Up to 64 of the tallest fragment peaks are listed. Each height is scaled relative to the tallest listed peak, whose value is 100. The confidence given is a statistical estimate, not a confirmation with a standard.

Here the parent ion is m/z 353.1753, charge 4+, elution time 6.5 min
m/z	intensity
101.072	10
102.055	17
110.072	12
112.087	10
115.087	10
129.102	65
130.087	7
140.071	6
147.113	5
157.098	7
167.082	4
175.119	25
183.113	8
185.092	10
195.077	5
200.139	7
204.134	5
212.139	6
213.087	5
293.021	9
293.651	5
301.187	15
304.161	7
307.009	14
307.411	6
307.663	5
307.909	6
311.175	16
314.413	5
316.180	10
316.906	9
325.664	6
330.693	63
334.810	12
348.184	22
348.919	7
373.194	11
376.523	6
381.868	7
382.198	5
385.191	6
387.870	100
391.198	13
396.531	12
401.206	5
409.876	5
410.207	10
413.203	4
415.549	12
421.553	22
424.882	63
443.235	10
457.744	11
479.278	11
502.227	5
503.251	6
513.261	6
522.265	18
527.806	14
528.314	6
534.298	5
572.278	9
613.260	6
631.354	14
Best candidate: M(+15.99)TTERDSLRER
Match confidence: very high
Elemental formula: C54H96N20O22S
Error: -0.6 ppm
Protein: Testis-specific gene 10 protein (TSGA10, Q9BZW7)
Taxon: Homo sapiens
Residues whose order the peaks leave open: T3-E4, R5-D6, S7-R9
Fragment assignments:
102.055 → imm E
112.087 → imm R-NH3
175.119 → y1
185.092 → b2-CH4SO
304.161 → y2
311.175 → y7+++
330.693 → y5++
348.919 → prec-NH3++++
387.870 → y9+++
421.553 → y10+++
443.235 → y3-NH3
457.744 → y7-NH3++
502.227 → internal TERD
522.265 → y8-NH3++

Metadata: The sample was obtained from Homo sapiens. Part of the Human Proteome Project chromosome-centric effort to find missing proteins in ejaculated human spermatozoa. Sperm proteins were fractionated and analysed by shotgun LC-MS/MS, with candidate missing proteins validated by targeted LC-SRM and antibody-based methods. The protease used was trypsin. Fragmentation type: HCD.